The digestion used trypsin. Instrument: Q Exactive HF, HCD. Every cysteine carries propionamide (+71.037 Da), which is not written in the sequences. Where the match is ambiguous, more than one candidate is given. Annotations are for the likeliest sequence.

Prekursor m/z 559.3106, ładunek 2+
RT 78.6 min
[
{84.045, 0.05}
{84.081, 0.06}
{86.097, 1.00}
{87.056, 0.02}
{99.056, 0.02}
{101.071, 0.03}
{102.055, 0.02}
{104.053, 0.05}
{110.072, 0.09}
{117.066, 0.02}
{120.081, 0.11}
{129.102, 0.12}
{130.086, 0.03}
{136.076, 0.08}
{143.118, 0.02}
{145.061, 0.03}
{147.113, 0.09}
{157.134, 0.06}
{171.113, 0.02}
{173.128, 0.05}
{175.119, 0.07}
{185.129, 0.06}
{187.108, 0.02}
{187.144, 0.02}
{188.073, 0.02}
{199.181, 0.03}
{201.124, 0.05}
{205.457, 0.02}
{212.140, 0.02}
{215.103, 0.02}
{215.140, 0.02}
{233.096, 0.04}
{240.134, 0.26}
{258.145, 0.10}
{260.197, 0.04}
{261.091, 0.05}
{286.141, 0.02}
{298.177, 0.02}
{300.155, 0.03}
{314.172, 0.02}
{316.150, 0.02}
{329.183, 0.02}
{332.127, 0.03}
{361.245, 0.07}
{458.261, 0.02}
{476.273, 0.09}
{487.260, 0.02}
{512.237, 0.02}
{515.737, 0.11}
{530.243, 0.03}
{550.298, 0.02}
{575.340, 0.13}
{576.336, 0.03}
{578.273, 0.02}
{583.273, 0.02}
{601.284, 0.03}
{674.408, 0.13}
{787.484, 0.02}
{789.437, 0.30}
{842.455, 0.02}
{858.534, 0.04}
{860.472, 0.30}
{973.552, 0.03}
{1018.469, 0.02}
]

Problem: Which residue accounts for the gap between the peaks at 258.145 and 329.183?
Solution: The gap is 71.038, which matches alanine (A), residue mass 71.037.

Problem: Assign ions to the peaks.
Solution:
imm L/I	86.10
y8	860.47
y7	789.44
b3-H2O	240.13
y6	674.41
y5	575.34
y1-H2O	129.10
b3	258.15
y4	476.27
y1	147.11
y3	361.25
imm K-NH3	84.08
LA-CO internal	157.13
LA internal	185.13
SL-CO internal	173.13
SL internal	201.12
y2	260.20
LAD internal	300.16
b2	145.06
y1-NH3	130.09
y9	973.55
DV-CO internal	187.11
TL-CO internal	187.14
VDT internal	316.15
a2	117.07
TL internal	215.14
DV internal	215.10
ADV internal	286.14
parent-H2O++	550.30
DVV internal	314.17
y8-H2O	842.46
b4	329.18
y4-H2O	458.26

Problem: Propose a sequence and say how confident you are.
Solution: GSLADVVDTLK
Chance of being right: 99%

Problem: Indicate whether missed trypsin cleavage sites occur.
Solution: Zero missed sites.

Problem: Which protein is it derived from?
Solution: Transcription factor SOX-5 (SOX5, P35711), residues 137 to 147; the same sequence is also encoded elsewhere (other genes: 1).

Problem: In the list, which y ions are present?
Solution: y1, y2, y3, y4, y5, y6, y7, y8 and y9.